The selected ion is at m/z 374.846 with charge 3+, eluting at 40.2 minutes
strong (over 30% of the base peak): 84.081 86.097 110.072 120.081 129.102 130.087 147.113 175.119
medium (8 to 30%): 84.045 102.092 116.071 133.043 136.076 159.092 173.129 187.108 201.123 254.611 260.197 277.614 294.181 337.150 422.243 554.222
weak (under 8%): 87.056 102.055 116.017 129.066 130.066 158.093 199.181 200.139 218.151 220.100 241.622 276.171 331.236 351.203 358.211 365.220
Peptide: HK[Carboxymethyl]DDFGAFK
Posterior probability: 0.70
Neutral mass: 1121.516 Da
Interpreted peaks: 84.081: immonium K-NH3, 110.072: immonium H, 120.081: immonium F, 129.066: GA internal, 129.102: y1-H2O, 130.087: y1-NH3, 147.113: y1, 220.100: b3^2+, 276.171: y2-H2O, 277.614: b4^2+, 294.181: y2, 365.220: y3, 422.243: y4, 554.222: b4

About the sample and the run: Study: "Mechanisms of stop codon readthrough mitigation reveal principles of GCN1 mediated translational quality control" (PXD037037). Species listed for the study: Caenorhabditis elegans and Homo sapiens. The study examines how metazoan cells clear proteins made by stop codon readthrough into the 3′UTR, involving the BAG6 chaperone complex and the ribosome collision sensor GCN1. Proteomics covers affinity pull-downs (GFP-Trap interactome and mRNA pull-down of a YFP reporter) from C. elegans and samples from human HEK293 cells. The peptides result from digestion with trypsin. The instrument was Q Exactive HF, and the fragmentation method was HCD.